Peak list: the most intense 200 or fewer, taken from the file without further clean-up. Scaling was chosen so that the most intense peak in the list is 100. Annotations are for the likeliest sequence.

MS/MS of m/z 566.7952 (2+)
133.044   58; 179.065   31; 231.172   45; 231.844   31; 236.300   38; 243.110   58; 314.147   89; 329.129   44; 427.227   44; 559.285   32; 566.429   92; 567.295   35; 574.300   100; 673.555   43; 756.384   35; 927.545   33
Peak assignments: y2 +VL at 231.172, y5 +PAC[Carbamidomethyl] at 559.285, b2 +NQ at 243.110, b3 +A at 314.147, b4 +L at 427.227, b5 +F at 574.300, int PAC[Carbamidomethyl] at 329.129, imm C(cam) at 133.044
Best candidate: NQALFPAC[Carbamidomethyl]VL (confidence 99%)
PTMs: carbamidomethylation on C8; Theoretical neutral mass: 1131.5747 Da; Matched intensity: 58%; Backbone bonds with an ion: 5 of 9; Neutral mass: 1131.576 Da

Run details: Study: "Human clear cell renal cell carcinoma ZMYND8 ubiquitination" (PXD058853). organism=Homo sapiens. Recorded for this sample: strain: HEK293T; material: cell lysate immunoprecipitate; genotype: overexpression of tagged ZMYND8, ubiquitin and SPOP. Proteins were proteolysed with trypsin. Spectra from LTQ Orbitrap Elite. Processing: isotope clusters collapsed and converted to charge 1; other peaks left as measured.